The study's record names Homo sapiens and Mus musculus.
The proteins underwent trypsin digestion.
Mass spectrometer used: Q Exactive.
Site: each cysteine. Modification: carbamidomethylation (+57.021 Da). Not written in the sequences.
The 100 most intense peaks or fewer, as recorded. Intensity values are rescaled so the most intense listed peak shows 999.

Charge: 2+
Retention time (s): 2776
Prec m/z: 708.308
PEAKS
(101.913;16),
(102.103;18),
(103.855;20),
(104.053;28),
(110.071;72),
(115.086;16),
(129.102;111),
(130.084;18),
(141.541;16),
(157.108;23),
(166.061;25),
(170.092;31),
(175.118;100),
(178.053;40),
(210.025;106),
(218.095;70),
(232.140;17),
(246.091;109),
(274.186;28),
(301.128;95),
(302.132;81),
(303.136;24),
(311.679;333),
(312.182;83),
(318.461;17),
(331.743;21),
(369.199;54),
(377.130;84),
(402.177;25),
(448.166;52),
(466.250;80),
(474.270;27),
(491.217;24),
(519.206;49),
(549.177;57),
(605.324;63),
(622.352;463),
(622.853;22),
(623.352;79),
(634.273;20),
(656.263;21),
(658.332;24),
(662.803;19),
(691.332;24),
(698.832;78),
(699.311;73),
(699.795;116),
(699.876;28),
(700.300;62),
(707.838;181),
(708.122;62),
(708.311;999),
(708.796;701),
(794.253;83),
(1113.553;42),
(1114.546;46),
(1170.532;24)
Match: NMMAACDPRHGR [almost certain]
Modified residues: only the fixed ones | Chemical formula: C54H90N22O17S3 | Monoisotopic mass: 1414.6016 Da | Share of listed intensity explained: 49% | Bonds covered: 8 of 11 | Precursor neutral mass: 1414.601 Da | Residues whose order the peaks leave open: N1-M2, C6-D7, P8-R9
Fragment assignments: p(2+) 708.311, y_5 622.352, p-NH3(2+) 699.795, b_2 246.091, y_1 175.118, b_3 377.130, b_7 794.253, y_5 M+1 623.352, imm H 110.071, a_2 218.095, y_5-NH3 605.324, p-NH3(2+) M+1 700.300, y_3 369.199, b_4 448.166, b_5 519.206, imm M 104.053, y_10 1170.532, y_1-H2O 157.108, y_2 232.140